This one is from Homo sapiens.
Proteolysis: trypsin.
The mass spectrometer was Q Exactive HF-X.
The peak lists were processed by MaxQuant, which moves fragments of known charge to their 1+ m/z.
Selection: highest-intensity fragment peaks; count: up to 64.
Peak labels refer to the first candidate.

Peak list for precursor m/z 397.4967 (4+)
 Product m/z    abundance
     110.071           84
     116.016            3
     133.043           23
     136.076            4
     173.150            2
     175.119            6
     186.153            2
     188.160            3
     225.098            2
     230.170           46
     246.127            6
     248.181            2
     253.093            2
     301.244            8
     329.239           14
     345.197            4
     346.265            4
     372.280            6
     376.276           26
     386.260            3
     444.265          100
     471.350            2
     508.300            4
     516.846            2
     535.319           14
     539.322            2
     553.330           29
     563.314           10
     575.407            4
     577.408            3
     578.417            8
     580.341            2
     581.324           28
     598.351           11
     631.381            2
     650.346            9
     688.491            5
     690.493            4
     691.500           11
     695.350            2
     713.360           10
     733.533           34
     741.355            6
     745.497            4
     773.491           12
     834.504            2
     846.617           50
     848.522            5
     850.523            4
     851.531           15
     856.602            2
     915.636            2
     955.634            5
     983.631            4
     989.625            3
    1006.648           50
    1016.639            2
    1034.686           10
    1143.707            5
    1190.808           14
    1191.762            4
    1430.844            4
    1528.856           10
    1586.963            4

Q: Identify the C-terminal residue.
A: Lysine, symbol K.

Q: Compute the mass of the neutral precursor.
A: The calculation (m/z − 1.00728) × 4 returns 1585.958 Da.

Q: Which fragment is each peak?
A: 110.071 [imm(H)] | 133.043 [imm(C(cam))] | 225.098 [int DH-CO] | 230.170 [cleaved tag] | 253.093 [int DH] | 301.244 [a(1)] | 329.239 [b(1)] | 376.276 [y(1)] | 444.265 [b(2)] | 471.350 [int LK(tmt)] | 553.330 [a(3)] | 563.314 [b(3)-H2O] | 581.324 [b(3)] | 631.381 [int C(cam)LK(tmt)] | 713.360 [a(4)] | 733.533 [y(2)] | 741.355 [b(4)] | 846.617 [y(3)] | 989.625 [y(4)-NH3] | 1006.648 [y(4)] | 1143.707 [y(5)] | 1586.963 [parent]

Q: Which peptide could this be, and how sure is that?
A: (tmt)-VDHC(cam)LK(tmt)K(tmt) (prob. 99%)

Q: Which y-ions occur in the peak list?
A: y1, y2, y3, y4 and y5.

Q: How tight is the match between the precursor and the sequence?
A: The mass error is -0.4 ppm, as the calculated m/z is 397.4968.

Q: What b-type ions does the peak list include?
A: b1, b2, b3 and b4.

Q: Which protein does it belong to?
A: Matrin-3 (MATR3, P43243), residues 549 to 555.